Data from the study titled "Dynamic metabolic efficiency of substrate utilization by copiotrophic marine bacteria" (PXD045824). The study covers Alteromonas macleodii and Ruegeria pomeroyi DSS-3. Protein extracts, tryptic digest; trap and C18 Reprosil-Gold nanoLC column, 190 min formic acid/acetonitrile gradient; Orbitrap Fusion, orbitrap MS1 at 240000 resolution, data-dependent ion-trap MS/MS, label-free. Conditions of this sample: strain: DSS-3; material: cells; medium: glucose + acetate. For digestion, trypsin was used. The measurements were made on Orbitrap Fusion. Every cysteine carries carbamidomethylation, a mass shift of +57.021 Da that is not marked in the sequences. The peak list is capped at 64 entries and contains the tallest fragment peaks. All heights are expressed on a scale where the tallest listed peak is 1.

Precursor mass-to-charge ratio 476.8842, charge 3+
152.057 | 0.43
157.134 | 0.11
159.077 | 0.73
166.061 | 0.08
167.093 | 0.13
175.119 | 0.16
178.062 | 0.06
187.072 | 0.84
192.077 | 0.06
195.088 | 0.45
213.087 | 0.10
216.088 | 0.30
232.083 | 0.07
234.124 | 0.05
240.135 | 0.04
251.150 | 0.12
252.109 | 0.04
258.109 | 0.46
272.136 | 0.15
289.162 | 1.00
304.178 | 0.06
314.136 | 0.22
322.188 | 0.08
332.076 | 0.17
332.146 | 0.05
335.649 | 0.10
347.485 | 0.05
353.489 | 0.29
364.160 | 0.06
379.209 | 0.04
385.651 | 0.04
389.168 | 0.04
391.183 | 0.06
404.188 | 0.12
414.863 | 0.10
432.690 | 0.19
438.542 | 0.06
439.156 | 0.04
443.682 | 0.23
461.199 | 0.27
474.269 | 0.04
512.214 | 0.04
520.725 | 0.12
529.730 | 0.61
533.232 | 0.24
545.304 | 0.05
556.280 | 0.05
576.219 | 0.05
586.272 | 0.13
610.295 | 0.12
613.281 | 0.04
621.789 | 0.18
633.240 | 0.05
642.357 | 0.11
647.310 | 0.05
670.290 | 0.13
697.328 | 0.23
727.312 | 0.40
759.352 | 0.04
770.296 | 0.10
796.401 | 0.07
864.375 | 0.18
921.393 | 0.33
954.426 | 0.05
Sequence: DAAIHGHGHEDNR
Probability: 99%
Formula: C57H85N23O21; Theoretical neutral mass: 1427.6290 Da; Precursor error: +1.2 ppm; Explained intensity: 70%; Bonds covered: 12 of 12; From protein: Cytochrome c oxidase subunit 1 (ctaD, Q5LTN0); Residues: 3-15; Neutral mass: 1427.631 Da; Residues the ladder does not order: none
Fragment ions: 159.077 -> a2 | 167.093 -> int(HG-28) | 175.119 -> y1 | 187.072 -> b2 | 195.088 -> int(HG) | 251.150 -> int(IH) | 252.109 -> int(GHG) | 258.109 -> b3 | 272.136 -> y2-17 | 289.162 -> y2 | 322.188 -> int(AIH) | 332.146 -> int(HGH) | 335.649 -> y5(2+) | 364.160 -> y6(2+) | 379.209 -> int(AIHG) | 389.168 -> int(HGHG) | 391.183 -> y10(3+) | 404.188 -> y3 | 414.863 -> y11(3+) | 432.690 -> y7(2+) | 438.542 -> y12(3+) | 439.156 -> int(GHED) | 461.199 -> y8(2+) | 520.725 -> y9-18(2+) | 529.730 -> y9(2+) | 533.232 -> y4 | 586.272 -> y10(2+) | 613.281 -> y11-17(2+) | 621.789 -> y11(2+) | 670.290 -> y5 | 727.312 -> y6 | 759.352 -> b8 | 864.375 -> y7 | 921.393 -> y8